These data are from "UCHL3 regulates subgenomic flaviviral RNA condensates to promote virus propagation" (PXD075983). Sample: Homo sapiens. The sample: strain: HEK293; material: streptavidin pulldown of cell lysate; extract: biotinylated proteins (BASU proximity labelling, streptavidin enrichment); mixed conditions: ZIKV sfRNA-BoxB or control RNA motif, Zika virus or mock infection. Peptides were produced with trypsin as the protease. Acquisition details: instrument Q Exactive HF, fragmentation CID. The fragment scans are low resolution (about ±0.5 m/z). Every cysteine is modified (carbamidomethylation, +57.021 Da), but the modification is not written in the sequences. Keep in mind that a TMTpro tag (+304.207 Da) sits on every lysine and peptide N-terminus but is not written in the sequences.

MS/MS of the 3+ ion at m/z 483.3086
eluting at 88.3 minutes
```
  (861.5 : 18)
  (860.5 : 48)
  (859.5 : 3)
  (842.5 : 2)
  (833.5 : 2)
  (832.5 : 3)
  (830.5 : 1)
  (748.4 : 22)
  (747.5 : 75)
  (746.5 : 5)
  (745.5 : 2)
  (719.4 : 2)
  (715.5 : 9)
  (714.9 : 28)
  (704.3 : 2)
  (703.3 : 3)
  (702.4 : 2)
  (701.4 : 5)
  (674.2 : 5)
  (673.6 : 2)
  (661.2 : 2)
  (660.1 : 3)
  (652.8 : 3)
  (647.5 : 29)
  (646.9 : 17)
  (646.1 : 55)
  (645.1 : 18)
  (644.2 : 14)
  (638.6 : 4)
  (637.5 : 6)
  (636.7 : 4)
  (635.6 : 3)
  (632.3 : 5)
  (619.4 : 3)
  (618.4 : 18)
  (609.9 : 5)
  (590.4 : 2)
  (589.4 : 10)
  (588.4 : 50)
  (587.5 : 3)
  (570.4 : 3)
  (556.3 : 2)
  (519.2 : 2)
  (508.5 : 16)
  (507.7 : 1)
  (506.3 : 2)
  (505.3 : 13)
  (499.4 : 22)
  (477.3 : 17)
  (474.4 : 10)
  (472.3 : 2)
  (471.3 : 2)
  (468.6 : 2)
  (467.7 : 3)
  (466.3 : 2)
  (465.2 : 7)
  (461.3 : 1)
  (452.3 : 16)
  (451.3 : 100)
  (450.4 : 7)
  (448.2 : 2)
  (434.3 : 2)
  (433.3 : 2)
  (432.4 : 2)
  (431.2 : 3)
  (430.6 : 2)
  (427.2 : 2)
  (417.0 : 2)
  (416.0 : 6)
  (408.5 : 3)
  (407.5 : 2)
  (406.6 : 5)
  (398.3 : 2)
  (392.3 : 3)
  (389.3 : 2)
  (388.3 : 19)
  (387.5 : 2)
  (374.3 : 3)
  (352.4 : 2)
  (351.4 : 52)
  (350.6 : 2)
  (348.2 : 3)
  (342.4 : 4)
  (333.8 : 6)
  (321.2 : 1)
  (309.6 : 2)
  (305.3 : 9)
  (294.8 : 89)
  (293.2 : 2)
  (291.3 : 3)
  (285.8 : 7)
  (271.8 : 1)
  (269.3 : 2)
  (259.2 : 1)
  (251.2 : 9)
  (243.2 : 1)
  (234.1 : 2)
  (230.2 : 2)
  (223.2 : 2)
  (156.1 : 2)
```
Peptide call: SLLELHK [almost certain]
PTMs: only the fixed ones; Chemical formula: C54[13C]14H116N12[15N]4O17; Monoisotopic mass: 1446.9055 Da; Precursor mass error: -1.1 ppm; Share of listed intensity explained: 55%; Bonds covered: 6 of 6
What each peak is:
294.8  y2²⁺
351.4  y3²⁺
392.3  b1
451.3  y1
452.3  y1+i
499.4  b6²⁺
505.3  b2
506.3  b2+i
570.4  y2-H2O
588.4  y2
589.4  y2+i
618.4  b3
619.4  b3+i
701.4  y3
702.4  y3+i
747.5  b4
748.4  b4+i
860.5  b5
861.5  b5+i